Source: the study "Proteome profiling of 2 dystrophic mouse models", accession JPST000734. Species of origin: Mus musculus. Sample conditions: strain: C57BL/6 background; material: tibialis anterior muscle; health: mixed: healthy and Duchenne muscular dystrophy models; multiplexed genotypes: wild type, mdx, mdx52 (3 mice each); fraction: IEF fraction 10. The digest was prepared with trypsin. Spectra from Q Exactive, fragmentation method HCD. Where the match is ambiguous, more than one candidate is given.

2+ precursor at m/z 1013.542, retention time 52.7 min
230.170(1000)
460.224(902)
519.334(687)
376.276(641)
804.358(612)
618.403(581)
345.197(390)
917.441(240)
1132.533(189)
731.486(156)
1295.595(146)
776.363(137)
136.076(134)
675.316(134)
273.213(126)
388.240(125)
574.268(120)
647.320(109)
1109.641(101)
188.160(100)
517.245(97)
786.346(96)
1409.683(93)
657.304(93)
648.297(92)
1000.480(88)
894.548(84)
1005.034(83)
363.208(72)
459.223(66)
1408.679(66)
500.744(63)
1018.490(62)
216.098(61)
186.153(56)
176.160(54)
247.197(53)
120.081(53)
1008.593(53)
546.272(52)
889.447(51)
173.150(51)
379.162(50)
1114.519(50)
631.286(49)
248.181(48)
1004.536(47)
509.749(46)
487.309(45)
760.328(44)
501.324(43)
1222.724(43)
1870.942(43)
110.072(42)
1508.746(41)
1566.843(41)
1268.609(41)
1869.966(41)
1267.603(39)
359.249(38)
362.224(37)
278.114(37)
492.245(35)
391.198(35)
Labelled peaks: y1 376.276 | y2 519.334 | y3 618.403 | y4 731.486 | y5 894.548 | y6 1008.593 | y7 1109.641 | y8 1222.724 | b1 345.197 | b2 460.224 | b3 517.245 | b4 574.268 | b5 675.316 | b6 804.358 | b7 917.441 | b8 1018.490 | b9 1132.533 | b10 1295.595 | b11 1408.679 | y1-NH3 359.249 | y2-H2O 501.324 | b5-H2O 657.304 | b6-H2O 786.346 | b8-H2O 1000.480 | b9-H2O 1114.519 | a4 546.272 | a5 647.320 | a6 776.363 | a7 889.447 | a10 1267.603 | precursor-H2O^2 1004.536 | precursor-NH3^2 1005.034 | int(TN) 216.098 | int(NY) 278.114 | int(TNY) 379.162 | int(NYI) 391.198 | int(ITNY) 492.245 | Y immonium 136.076 | cleaved tag 230.170 | a10 13C 1268.609 | b11 13C 1409.683
Matches:
#1 (+229.16)-DDGGTEITNYIVE(+14.02)K(+229.16) [good]
Chemical formula: C83[13C]8H146N18[15N]2O31 | Monoisotopic mass: 2025.0672 Da | Share of listed intensity explained: 85% | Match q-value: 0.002 | Species: Mus musculus | Precursor neutral mass: 2025.069 Da | Stretches of unproven order: none